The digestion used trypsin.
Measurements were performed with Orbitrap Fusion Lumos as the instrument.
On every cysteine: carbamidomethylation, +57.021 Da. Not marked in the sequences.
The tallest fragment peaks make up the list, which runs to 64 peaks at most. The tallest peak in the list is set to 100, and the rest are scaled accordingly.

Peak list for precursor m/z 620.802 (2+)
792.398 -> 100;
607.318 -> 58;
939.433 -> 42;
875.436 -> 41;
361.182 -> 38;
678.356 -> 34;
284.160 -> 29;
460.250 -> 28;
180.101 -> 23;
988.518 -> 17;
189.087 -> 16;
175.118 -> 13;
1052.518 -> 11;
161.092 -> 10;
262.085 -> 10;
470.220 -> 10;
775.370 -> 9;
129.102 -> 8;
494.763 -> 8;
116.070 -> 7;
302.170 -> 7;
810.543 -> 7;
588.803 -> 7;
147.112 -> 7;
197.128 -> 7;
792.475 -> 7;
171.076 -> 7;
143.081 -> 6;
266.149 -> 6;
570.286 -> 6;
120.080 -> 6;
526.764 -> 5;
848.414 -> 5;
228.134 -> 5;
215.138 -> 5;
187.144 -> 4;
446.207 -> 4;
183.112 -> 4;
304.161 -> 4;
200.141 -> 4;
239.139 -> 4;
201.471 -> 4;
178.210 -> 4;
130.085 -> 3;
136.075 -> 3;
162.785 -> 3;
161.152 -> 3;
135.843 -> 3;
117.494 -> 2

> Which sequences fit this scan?
1. STLM(+15.99)NAFVGER, 0.99

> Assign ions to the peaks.
F immonium	120.08
a2	161.09
b2-H2O	171.08
y1	175.12
int. TL-CO	187.14
b2	189.09
int. TL-H2O	197.13
int. TL	215.14
int. M(+15.99)N	262.09
b3-H2O	284.16
b3	302.17
y2	304.16
y3	361.18
int. LM(+15.99)NA	446.21
y4	460.25
y8 2+	470.22
y9-CH4SO 2+	494.76
y9 2+	526.76
b6-CH4SO	570.29
prec-CH4SO 2+	588.80
y5	607.32
y6	678.36
y7-NH3	775.37
y7	792.40
y8-CH4SO	875.44
y8	939.43
y9-CH4SO	988.52
y9	1052.52

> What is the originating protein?
GTPase Era (era, A5FIQ9), residues 21 to 31.

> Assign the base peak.
The ion y7 gives the peak at m/z 792.398; it corresponds to the last 7 residues (NAFVGER), charge 1+.

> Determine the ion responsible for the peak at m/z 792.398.
That's y7 at m/z 792.398, in other words the last 7 residues (NAFVGER), charge 1+.

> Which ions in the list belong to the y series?
y1, y2, y3, y4, y5, y6, y7, y8 and y9.